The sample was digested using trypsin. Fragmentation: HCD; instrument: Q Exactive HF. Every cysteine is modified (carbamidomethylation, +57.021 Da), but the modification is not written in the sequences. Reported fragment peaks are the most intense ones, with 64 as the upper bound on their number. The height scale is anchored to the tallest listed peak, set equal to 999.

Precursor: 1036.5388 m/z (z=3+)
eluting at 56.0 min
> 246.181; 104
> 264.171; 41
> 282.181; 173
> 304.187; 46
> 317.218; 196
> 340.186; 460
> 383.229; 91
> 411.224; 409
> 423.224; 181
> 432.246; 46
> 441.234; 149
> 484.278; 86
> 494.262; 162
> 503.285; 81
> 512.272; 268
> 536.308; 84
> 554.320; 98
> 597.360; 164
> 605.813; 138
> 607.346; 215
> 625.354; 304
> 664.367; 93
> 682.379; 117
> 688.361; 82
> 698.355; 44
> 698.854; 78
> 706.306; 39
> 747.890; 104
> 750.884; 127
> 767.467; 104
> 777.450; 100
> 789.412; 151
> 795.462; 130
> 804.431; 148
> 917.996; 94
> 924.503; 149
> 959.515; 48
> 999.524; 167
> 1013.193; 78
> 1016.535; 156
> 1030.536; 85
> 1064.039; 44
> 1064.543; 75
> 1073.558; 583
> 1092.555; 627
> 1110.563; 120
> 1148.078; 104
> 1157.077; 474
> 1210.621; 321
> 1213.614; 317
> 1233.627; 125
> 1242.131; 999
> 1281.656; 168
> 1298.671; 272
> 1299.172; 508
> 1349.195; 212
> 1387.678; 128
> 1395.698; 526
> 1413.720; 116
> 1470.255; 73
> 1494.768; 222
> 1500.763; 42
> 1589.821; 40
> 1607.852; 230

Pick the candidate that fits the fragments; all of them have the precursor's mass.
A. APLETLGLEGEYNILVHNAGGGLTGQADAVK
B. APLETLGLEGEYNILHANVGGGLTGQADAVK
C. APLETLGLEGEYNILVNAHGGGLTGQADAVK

APLETLGLEGEYNILVNAHGGGLTGQADAVK, candidate C. Count the b and y ions that match: 37 for A, 35 for B and 39 for C.

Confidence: secure
Fragment matches:
y2 246.181
y3 317.218
y4 432.246
y5 503.285
y7 688.361
y8 789.412
y10 959.515
y11 1016.535
y12 1073.558
y13 1210.621
y13^2+ 605.813
y14 1281.656
y15 1395.698
y15^2+ 698.355
y16 1494.768
y16^2+ 747.890
y17 1607.852
y17^2+ 804.431
y19^2+ 917.996
y20^2+ 999.524
y21^2+ 1064.039
y22^2+ 1092.555
y23^2+ 1157.077
y24^2+ 1213.614
y25^2+ 1242.131
y26^2+ 1298.671
y27^2+ 1349.195
y28^2+ 1413.720
y29^2+ 1470.255
b3 282.181
b4 411.224
b5 512.272
b6 625.354
b7 682.379
b8 795.462
b9 924.503
b11 1110.563
b13 1387.678
b14 1500.763
y23-H2O^2+ 1148.078
y25-NH3^2+ 1233.627
b3-H2O 264.171
b5-H2O 494.262
b6-H2O 607.346
b7-H2O 664.367
b8-H2O 777.450
a4 383.229
a5 484.278
a6 597.360
a8 767.467
precursor-H2O^3+ 1030.536
int PLE 340.186
int PLET 441.234
int PLETL 554.320
y21^2+ M+1 1064.543
y26^2+ M+1 1299.172